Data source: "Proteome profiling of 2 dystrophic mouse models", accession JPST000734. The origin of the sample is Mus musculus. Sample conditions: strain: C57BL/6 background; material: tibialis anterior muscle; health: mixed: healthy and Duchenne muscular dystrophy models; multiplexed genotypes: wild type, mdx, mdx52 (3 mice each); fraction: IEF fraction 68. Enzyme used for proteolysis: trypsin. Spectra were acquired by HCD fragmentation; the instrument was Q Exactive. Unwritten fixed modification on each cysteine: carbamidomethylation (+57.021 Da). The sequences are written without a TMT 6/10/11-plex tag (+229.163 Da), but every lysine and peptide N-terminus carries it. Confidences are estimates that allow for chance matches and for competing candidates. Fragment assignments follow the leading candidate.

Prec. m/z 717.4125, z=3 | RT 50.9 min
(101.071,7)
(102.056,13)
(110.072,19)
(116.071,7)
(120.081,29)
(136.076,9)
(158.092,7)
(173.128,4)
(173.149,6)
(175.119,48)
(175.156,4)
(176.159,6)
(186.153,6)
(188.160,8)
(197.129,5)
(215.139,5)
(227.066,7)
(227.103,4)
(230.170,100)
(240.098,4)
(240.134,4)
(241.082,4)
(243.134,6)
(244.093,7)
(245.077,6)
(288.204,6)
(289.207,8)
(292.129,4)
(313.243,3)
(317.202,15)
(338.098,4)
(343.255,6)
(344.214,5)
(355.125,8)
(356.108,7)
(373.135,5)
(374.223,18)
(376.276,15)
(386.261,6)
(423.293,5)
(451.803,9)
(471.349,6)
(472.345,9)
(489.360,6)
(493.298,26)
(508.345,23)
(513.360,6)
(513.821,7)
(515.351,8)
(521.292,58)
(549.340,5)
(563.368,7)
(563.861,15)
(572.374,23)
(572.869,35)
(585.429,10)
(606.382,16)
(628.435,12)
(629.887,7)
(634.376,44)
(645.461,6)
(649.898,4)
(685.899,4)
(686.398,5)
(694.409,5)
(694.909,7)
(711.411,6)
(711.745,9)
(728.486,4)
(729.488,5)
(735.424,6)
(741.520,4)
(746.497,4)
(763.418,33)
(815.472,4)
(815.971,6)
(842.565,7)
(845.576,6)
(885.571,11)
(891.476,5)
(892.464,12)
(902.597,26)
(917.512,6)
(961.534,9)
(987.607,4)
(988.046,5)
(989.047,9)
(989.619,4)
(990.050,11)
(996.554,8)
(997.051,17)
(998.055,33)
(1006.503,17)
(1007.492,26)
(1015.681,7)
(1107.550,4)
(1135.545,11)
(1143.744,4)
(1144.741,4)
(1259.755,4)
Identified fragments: no ion series assigned
Suggested sequence: none found